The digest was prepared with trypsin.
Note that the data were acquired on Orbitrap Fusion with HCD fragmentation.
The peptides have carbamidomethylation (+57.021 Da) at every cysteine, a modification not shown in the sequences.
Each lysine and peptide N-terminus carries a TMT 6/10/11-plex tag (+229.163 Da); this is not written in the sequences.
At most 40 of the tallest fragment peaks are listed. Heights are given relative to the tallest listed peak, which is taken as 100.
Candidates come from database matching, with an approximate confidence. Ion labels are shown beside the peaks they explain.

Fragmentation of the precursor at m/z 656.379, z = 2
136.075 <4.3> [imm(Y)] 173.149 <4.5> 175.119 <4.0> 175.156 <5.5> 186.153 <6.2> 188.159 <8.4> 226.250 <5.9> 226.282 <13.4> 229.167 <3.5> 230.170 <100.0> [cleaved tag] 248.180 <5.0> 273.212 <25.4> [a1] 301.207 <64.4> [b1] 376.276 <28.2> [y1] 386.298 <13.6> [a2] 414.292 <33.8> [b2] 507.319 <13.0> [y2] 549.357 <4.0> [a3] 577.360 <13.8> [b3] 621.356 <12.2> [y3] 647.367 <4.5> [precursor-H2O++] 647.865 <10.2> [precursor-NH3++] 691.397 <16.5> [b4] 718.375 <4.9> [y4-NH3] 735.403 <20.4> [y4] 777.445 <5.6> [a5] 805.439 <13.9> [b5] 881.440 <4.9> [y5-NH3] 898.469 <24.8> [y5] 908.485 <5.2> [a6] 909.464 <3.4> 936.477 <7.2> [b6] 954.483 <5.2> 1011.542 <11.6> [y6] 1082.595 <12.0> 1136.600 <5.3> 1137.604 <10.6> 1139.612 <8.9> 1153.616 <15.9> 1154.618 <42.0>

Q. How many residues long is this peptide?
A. A total of 7 residues.

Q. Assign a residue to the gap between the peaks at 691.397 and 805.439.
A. Here the gap is 114.042, a match for asparagine (N) with its residue mass of 114.043.

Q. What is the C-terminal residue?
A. Lysine (K)

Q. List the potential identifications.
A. AIYNNMK (high)

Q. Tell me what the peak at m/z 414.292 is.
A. For m/z 414.292, the assignment is b2: the first 2 residues (AI), charge 1+.